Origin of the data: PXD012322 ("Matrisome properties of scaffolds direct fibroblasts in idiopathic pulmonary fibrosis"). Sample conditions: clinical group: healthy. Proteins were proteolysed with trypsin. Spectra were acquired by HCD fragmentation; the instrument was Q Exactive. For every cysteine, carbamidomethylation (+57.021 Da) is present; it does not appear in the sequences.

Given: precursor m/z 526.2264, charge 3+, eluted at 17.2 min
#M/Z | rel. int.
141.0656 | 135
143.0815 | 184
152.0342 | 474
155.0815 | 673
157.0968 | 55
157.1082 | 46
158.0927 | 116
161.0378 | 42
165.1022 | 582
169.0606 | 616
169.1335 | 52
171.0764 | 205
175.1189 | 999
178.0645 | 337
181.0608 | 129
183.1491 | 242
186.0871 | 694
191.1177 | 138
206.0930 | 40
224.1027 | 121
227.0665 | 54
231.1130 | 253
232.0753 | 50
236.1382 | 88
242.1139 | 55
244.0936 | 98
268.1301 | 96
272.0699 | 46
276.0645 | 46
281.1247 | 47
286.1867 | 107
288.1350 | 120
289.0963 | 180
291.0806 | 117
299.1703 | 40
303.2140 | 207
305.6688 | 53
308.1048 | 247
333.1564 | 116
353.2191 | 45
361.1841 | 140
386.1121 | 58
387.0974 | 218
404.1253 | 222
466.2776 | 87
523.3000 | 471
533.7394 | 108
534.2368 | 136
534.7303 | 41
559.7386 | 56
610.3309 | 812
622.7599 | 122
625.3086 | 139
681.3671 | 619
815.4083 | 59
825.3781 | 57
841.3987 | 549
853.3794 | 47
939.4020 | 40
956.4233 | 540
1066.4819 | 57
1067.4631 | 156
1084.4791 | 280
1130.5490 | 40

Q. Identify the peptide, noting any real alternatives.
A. GQFCQDCASGYKR [99%]

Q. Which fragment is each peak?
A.
157.11  y(1)-H2O+
158.09  a(2)+
169.06  b(2)-NH3+
175.12  y(1)+
186.09  b(2)+
232.08  CA internal
244.09  QD internal
276.06  DC internal
286.19  y(2)-NH3+
289.10  CQ internal
303.21  y(2)+
305.67  y(5)++
308.10  FC internal
333.16  b(3)+
404.13  CQD internal
466.28  y(3)+
523.30  y(4)+
533.74  y(9)-H2O++
534.24  y(9)-NH3++
610.33  y(5)+
622.76  y(10)++
681.37  y(6)+
841.40  y(7)+
939.40  y(8)-NH3+
956.42  y(8)+
1066.48  y(9)-H2O+
1067.46  y(9)-NH3+
1084.48  y(9)+

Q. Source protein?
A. Laminin subunit gamma-2 (LAMC2, Q13753), residues 390 to 402.

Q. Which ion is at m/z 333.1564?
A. m/z 333.1564 is labelled b(3)+, which refers to the first 3 residues (GQF), charge 1+.

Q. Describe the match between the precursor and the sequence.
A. The theoretical value, m/z 526.2259, yields a relative error of +1.0 ppm.

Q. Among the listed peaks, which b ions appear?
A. b2 and b3.